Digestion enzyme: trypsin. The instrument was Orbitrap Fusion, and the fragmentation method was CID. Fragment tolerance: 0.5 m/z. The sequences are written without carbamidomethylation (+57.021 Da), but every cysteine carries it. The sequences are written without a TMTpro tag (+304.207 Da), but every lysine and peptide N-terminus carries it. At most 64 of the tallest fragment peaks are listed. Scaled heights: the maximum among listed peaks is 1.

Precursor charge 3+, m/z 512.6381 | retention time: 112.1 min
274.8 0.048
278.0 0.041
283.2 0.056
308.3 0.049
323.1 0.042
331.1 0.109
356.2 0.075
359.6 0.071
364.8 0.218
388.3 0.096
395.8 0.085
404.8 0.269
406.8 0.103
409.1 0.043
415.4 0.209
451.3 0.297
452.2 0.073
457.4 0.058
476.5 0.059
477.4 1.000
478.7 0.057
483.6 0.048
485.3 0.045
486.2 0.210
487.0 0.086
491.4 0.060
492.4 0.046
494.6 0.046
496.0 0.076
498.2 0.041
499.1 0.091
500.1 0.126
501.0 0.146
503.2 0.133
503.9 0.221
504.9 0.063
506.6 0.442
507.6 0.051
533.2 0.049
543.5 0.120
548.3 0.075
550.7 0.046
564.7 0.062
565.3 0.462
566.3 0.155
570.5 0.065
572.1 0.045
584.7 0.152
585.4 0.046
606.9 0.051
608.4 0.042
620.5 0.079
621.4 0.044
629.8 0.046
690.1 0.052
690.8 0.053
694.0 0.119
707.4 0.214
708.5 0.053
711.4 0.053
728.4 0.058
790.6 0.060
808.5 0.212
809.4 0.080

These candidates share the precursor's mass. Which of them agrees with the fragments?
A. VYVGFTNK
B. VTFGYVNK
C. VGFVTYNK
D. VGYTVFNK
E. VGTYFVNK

VGFVTYNK, listed as C.

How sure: 0.99
What each peak is:
m/z 364.8: y3++
m/z 395.8: b5-H2O++
m/z 404.8: b5++
m/z 415.4: y4++
m/z 451.3: y1
m/z 452.2: y1 13C
m/z 477.4: b6-H2O++
m/z 486.2: b6++
m/z 506.6: precursor-H2O+++
m/z 543.5: b7++
m/z 548.3: y2-NH3
m/z 565.3: y2
m/z 566.3: y2 13C
m/z 608.4: b3
m/z 707.4: b4
m/z 708.5: b4 13C
m/z 711.4: y3-NH3
m/z 728.4: y3
m/z 808.5: b5
m/z 809.4: b5 13C